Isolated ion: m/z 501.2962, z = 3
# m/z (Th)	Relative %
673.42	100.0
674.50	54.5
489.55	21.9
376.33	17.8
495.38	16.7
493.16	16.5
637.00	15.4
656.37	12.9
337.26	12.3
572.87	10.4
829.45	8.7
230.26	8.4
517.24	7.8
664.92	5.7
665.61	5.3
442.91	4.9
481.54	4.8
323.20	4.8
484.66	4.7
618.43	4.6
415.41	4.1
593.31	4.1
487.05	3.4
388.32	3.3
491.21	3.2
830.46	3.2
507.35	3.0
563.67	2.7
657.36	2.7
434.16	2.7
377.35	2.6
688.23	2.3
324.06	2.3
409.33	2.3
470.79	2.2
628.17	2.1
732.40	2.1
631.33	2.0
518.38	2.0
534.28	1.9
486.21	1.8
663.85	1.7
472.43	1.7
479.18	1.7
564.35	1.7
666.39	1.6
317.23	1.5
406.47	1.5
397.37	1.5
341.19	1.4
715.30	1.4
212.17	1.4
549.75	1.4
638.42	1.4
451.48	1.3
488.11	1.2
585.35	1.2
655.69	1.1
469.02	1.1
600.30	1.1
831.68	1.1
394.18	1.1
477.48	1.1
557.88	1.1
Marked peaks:
  376.33 y1 +K[TMT6plex]
  489.55 y2 +L
  618.43 y3 +E
  732.40 y4 +N
  829.45 y5 +P
  415.41 y5++
  493.16 y6++ +R
  593.31 y8++ +AE
  388.32 b2 +[TMT6plex]-SA
  517.24 b3 +E
  673.42 b4 +R
  337.26 b4++
  442.91 b6++ +PN
  507.35 b7++ +E
  656.37 b4-NH3
  495.38 prec-H2O+++
  377.35 y1 M+1
  518.38 b3 M+1
  657.36 b4-NH3 M+1
  674.50 b4 M+1
  830.46 y5 M+1
Candidates, best first:
1. [TMT6plex]-SAERPNELK[TMT6plex] (0.99)
PTMs: a TMT 6/10/11-plex tag on the N-terminus and a TMT 6/10/11-plex tag on K9
Elemental formula: C59[13C]8H114N16[15N]2O20
Calculated monoisotopic mass: 1500.8666 Da
Error: +0.1 ppm
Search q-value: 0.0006
Protein match: Uncharacterized protein (PAPYR_7483, A0ABQ8UD57)
Organism: Paratrimastix pyriformis
Cleavage: one end was not made by the enzyme

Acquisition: The biological material was derived from Paratrimastix pyriformis. Sample details: material: cells; tmt channels: differential centrifugation subcellular fractions (LOPIT). Digestion of the proteins employed trypsin. Recorded with CID fragmentation (instrument: Orbitrap Fusion). Fragment m/z values are accurate only to about 0.5.